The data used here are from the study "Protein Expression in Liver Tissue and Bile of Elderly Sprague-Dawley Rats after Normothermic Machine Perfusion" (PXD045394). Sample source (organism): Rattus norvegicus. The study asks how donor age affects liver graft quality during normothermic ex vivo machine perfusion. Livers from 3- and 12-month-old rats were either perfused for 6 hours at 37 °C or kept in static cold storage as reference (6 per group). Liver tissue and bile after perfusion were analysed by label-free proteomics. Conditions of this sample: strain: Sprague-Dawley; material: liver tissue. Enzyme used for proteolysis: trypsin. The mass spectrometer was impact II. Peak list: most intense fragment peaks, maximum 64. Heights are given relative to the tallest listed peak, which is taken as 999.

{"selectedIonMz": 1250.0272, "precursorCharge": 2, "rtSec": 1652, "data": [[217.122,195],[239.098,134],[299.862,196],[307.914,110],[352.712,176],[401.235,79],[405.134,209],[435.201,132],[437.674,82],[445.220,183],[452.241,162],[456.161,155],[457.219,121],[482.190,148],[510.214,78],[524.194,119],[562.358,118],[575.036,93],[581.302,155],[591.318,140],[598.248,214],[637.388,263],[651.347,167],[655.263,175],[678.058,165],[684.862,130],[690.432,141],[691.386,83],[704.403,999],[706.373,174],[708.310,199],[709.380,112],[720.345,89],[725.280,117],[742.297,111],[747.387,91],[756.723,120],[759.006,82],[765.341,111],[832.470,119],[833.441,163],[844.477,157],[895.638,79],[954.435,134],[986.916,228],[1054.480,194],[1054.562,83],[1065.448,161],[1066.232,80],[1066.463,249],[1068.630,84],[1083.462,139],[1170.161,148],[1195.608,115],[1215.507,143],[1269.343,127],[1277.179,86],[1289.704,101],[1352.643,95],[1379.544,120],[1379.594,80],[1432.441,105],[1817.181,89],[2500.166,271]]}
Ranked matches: {"[-17.0265]-QQESAAGSSGAYADKGEAGDSTDSAR": 0.60}
Fragment annotation:
456.161  b4
598.248  b6
655.263  b7
725.280  b8-NH3
742.297  b8
986.916  y21 2+
1065.448  y11
1379.594  y14